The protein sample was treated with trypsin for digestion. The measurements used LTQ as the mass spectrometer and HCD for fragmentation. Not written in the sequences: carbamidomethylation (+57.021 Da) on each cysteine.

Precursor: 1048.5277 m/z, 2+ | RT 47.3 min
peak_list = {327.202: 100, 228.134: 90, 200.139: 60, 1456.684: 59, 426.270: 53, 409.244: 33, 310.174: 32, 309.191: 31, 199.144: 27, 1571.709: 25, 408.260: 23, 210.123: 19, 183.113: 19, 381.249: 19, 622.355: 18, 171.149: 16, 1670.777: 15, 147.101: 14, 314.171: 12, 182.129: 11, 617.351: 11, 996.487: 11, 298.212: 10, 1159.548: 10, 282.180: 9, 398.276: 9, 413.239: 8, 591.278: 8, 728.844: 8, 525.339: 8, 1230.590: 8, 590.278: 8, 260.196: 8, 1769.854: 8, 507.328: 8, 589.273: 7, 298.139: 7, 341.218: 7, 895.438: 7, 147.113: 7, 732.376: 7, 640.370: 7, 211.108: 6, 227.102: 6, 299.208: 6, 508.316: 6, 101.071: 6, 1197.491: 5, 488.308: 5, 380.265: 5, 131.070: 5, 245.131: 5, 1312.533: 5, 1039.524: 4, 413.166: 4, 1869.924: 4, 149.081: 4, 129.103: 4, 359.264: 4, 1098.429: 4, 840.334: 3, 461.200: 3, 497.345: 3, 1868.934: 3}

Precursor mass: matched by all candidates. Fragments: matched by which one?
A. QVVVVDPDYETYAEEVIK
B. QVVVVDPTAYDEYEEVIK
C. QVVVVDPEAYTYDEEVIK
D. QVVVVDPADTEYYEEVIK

Answer: C

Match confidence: 0.99
Annotation:
101.071: a1
129.103: y1-H2O
147.113: y1
171.149: internal VV-CO
199.144: internal VV
200.139: a2
210.123: b2-H2O
211.108: b2-NH3
227.102: internal PE
228.134: b2
260.196: y2
298.139: internal PEA
298.212: internal VVV
299.208: a3
309.191: b3-H2O
310.174: b3-NH3
314.171: internal VVD
327.202: b3
359.264: y3
398.276: a4
408.260: b4-H2O
409.244: b4-NH3
413.166: internal DPEA
413.239: internal VVVD
426.270: b4
461.200: internal PEAY
488.308: y4
497.345: a5
507.328: b5-H2O
508.316: b5-NH3
525.339: b5
617.351: y5
622.355: b6-H2O
640.370: b6
728.844: y12++
732.376: y6
895.438: y7
996.487: y8
1039.524: precursor-H2O++
1159.548: y9
1230.590: y10
1456.684: y12
1571.709: y13
1670.777: y14
1769.854: y15